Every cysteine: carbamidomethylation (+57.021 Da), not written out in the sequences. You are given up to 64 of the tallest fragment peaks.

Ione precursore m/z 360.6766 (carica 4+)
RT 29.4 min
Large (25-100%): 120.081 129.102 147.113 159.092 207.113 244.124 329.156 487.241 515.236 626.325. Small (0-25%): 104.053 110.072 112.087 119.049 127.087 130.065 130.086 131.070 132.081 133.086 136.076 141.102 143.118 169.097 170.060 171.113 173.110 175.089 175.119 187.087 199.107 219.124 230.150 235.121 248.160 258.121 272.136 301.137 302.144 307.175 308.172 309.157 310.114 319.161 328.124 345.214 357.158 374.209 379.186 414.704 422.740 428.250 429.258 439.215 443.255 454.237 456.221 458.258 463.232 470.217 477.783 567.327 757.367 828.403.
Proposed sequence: RDGWPAMGIHGDK
Chance of being right: 0.99
Chemical formula: C62H94N20O18S
Monoisotopic mass: 1438.6776 Da
Mass error: -0.2 ppm
Cleavages seen: 9 of 12
From protein: Probable ATP-dependent RNA helicase DDX5 (DDX5, P17844)
Taxon: Homo sapiens
Observed mass: 1438.677 Da
Fragment ions: 104.053: M immonium, 110.072: H immonium, 112.087: R-17 immonium, 129.102: y1-18, 130.086: y1-17, 147.113: y1, 159.092: W immonium, 258.121: b4(2+), 272.136: b2, 308.172: int. GIH, 309.157: y9(3+), 310.114: int. HGD, 319.161: y3, 329.156: b3, 357.158: int. PAMG, 379.186: y7(2+), 414.704: y8(2+), 439.215: int. MGIH, 456.221: y4, 463.232: y9(2+), 487.241: a4, 515.236: b4, 626.325: y6, 757.367: y7, 828.403: y8

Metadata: The sample was taken from Homo sapiens. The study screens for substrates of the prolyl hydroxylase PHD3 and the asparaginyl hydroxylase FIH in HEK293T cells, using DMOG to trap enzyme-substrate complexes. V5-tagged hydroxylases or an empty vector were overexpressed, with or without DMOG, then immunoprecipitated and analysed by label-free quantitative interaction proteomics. Sample details: strain: HEK293T; medium: DMEM with 10% fetal calf serum and 2 mM glutamine; method: Q Exactive, HCD, label-free. Digest: trypsin. The technique used to fragment the peptides was HCD.